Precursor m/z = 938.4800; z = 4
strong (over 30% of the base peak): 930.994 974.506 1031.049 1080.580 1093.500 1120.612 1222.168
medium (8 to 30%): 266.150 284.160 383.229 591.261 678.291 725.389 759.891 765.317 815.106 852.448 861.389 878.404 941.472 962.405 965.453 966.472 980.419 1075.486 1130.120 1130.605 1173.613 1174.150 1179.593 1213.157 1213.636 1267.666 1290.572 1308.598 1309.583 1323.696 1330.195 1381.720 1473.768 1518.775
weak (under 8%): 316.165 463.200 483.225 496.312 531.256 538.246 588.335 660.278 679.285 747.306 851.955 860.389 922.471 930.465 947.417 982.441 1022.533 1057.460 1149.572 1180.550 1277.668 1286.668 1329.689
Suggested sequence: SQPAFM(ox)QSSLSQPSVVLSGTAIHNFPAVQHQELAK, probability 99%
Modified residues: oxidation on M6
Molecular formula: C165H260N46O52S
Mass error: +2.0 ppm
Matched intensity: 77%
Organism: Mus musculus
Labelled peaks: 266.15 -> internal-PSV-H2O | 284.16 -> internal-PSV | 316.17 -> internal-PAF | 383.23 -> internal-PSVV | 463.20 -> internal-PAFM(ox) | 496.31 -> internal-PSVVL | 531.26 -> b5+ | 588.34 -> y5+ | 591.26 -> internal-PAFM(ox)Q | 660.28 -> b6-H2O+ | 678.29 -> b6+ | 725.39 -> y6+ | 759.89 -> y13++ | 815.11 -> y23+++ | 851.96 -> y15++ | 922.47 -> y17-NH3++ | 930.99 -> y17++ | 962.41 -> b9-H2O+ | 974.51 -> y18++ | 980.42 -> b9+ | 1022.53 -> y19-NH3++ | 1031.05 -> y19++ | 1075.49 -> b10-H2O+ | 1080.58 -> y20++ | 1093.50 -> b10+ | 1120.61 -> y10+ | 1130.12 -> y21++ | 1173.61 -> y22++ | 1180.55 -> b11+ | 1213.16 -> y23-H2O++ | 1213.64 -> y23-NH3++ | 1222.17 -> y23++ | 1267.67 -> y11+ | 1277.67 -> y24-NH3++ | 1290.57 -> b12-H2O+ | 1308.60 -> b12+ | 1329.69 -> y25++ | 1330.20 -> y25++ isotope | 1381.72 -> y12+ | 1518.78 -> y13+

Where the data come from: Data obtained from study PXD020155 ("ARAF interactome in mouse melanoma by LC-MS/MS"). The specimen is from Mus musculus. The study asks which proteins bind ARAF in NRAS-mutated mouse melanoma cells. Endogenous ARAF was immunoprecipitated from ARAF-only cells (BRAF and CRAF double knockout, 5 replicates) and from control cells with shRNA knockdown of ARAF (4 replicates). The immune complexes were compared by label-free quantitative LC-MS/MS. Proteins were cut into peptides with trypsin. Peptides were fragmented with HCD and the spectra were recorded on Q Exactive HF-X.